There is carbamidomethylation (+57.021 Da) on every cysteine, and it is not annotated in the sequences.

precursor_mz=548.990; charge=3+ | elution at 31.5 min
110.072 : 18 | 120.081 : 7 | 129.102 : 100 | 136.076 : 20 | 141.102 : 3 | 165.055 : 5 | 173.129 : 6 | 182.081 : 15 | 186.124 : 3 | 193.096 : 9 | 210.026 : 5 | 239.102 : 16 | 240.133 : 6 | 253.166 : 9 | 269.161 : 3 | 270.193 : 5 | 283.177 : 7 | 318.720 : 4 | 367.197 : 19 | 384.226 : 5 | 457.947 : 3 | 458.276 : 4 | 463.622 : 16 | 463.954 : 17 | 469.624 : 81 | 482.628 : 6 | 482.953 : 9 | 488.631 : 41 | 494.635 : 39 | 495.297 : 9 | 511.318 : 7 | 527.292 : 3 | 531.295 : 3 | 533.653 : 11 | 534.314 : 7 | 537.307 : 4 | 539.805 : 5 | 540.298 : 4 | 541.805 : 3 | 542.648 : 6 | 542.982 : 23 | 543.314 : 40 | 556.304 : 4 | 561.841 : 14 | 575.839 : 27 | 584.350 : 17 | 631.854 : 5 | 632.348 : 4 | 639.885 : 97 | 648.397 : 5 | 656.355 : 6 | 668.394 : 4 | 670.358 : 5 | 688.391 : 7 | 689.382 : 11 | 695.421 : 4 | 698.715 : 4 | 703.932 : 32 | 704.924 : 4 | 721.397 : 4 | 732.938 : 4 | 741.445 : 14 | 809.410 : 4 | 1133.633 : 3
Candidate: IRIPRTVGQEKKGY
Estimated confidence: secure
Alternatives: none
Theoretical neutral mass: 1643.9471 Da; Share of listed intensity explained: 39%; Cleavages seen: 9 of 13; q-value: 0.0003; Protein match: Glutamine synthetase (GLUL, P15104); Location: 323-336; Species: Homo sapiens; Termini: one end was not made by the enzyme; Residues the ladder does not order: I1-R2, P4-R5, T6-V7, G8-Q9
Ion assignments:
- Imm-Y, 136.08
- y1, 182.08
- y2, 239.10
- b2-NH3, 253.17
- b2, 270.19
- b5 2+, 318.72
- y3, 367.20
- y4, 495.30
- b9 2+, 511.32
- prec-H2O 3+, 542.98
- prec-NH3 3+, 543.31
- b10 2+, 575.84
- y11 2+, 631.85
- b11 2+, 639.89
- y12 2+, 688.39
- b12-NH3 2+, 695.42
- b12 2+, 703.93
- y7, 809.41
- b10-NH3, 1133.63

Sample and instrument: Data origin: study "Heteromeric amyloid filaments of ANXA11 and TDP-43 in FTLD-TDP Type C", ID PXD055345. The specimen is from Homo sapiens. Sarkosyl-insoluble filaments, HFIP disassembly, urea, reduction/alkylation, chymotrypsin digestion, STAGE-tip fractionation (5-60% MeCN), nanoLC C18, Q Exactive Plus, DDA top15. Sample conditions: material: prefrontal cortex, sarkosyl-insoluble filament extract; clinical group: FTLD-TDP type C; extract: sarkosyl-insoluble, chymotrypsin digest; fraction: 3. Protease: chymotrypsin. Setup: Q Exactive Plus, HCD.